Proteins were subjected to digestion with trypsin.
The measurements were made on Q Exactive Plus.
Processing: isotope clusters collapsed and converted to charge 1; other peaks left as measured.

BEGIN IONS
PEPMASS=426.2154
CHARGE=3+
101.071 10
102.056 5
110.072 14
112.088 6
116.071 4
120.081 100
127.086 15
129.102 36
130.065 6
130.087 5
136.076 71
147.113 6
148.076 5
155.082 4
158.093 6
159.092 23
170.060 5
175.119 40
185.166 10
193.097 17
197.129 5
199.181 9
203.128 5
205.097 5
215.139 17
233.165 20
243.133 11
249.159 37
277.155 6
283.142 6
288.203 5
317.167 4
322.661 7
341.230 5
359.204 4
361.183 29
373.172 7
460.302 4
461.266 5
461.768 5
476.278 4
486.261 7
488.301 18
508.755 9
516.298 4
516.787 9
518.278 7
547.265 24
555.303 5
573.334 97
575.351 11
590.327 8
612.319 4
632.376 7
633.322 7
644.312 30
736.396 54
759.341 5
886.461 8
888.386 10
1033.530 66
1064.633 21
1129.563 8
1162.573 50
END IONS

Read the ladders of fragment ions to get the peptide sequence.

Precursor record: m/z 426.2154 | charge 3+ | neutral mass 1275.624 Da.

y ladder, read from the C-terminal end, beginning with water plus a proton (19.018):
y1 175.119: +156.101 = R
y2 361.183: +186.064 = E(+57.02)
y3 547.265: +186.082 = W
y4 644.312: +97.047 = P
y5 759.341: +115.029 = D
y6 888.386: +129.045 = E
y8 1129.563: +241.177 = maybe K + L/I; order not shown
Delta (MH+ - last y): 147.07 = F

Reading, N- to C-terminus: F<gap 241.177>EDPWE[+57.0215]R (unresolved stretches are given as masses).

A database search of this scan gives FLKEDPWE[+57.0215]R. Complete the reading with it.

- LK: calculated 241.179, observed 241.177
Calculated mass 1275.625 Da; observed 1275.624 Da.

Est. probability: 90%
Explained peaks:
imm. E	102.056
imm. R-NH3	112.088
imm. F	120.081
y1-NH3	158.093
imm. W	159.092
y1	175.119
a2	233.165
b5++	317.167
y4++	322.661
y2	361.183
KED internal	373.172
y3	547.265
b5	633.322
y4	644.312
y5	759.341
y6	888.386
y8	1129.563